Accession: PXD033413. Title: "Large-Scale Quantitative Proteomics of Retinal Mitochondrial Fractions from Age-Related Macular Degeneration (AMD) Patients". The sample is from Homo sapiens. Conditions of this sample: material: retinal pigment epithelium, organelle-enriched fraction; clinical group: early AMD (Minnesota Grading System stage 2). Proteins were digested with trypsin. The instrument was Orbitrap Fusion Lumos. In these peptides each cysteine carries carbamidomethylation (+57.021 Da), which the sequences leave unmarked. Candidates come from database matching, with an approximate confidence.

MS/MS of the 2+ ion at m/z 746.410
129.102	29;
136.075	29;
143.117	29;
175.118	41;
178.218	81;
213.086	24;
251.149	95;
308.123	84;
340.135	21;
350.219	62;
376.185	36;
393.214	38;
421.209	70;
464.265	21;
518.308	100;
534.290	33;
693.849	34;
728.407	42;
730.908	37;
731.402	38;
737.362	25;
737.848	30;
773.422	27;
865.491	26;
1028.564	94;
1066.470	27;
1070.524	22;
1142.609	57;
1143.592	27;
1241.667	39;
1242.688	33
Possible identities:
#1 IHVNPPAEVSTSLK | 0.60
Measured neutral mass: 1490.805 Da
Identified fragments: [(129.10, "y1-H2O"), (251.15, "b2"), (350.22, "b3"), (421.21, "b8-NH3++"), (464.27, "b4"), (1028.56, "y10"), (1142.61, "y11"), (1241.67, "y12")]